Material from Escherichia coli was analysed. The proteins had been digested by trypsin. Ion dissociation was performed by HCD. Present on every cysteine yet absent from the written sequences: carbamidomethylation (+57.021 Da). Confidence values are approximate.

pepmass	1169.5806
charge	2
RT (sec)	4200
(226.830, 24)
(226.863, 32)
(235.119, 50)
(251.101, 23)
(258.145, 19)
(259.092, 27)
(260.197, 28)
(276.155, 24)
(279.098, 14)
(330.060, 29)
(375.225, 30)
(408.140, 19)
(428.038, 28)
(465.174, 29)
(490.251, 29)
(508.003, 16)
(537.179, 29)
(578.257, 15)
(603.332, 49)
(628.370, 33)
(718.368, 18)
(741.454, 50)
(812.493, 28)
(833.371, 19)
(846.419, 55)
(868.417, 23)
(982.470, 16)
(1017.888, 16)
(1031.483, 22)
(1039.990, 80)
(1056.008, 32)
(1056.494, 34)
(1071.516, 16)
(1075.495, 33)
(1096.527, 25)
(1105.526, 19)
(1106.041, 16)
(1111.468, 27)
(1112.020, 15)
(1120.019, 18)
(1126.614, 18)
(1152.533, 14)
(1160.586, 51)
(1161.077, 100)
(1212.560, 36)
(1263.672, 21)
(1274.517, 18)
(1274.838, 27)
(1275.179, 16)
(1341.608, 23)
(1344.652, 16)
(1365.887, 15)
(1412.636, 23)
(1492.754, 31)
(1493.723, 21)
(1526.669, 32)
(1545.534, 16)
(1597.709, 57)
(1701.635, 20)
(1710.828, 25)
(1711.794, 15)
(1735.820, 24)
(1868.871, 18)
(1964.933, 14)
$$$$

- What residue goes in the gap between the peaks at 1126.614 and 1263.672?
  gap=137.058; residue=histidine (H); residue mass=137.059

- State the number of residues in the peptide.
  It contains 22 residues.

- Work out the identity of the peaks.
  260.197	y2+
375.225	y3+
490.251	y4+
603.332	y5+
718.368	y6+
846.419	y8+
1075.495	y10+
1212.560	y11+
1341.608	y12+
1412.636	y13+
1526.669	y14+
1597.709	y15+
1868.871	y18+
1056.008	y20++
1105.526	y21++
628.370	b6+
741.454	b7+
812.493	b8+
1126.614	b11+
1263.672	b12+
1492.754	b14+
1735.820	b17+
868.417	b17++
982.470	b19++
1039.990	b20++
1096.527	b21++
1031.483	b20-NH3++
1160.586	parent-H2O++
1161.077	parent-NH3++

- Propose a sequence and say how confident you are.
  - KVLESAIANAEHNDGADIDDLK (0.99)

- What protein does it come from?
  Large ribosomal subunit protein uL22 (rplV, P61177), residues 49 to 70.

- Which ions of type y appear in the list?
  y2, y3, y4, y5, y6, y8, y10, y11, y12, y13, y14, y15, y18, y20 and y21.

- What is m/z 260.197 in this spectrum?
  You are looking at y2+ at m/z 260.197, which corresponds to the last 2 residues (LK), charge 1+.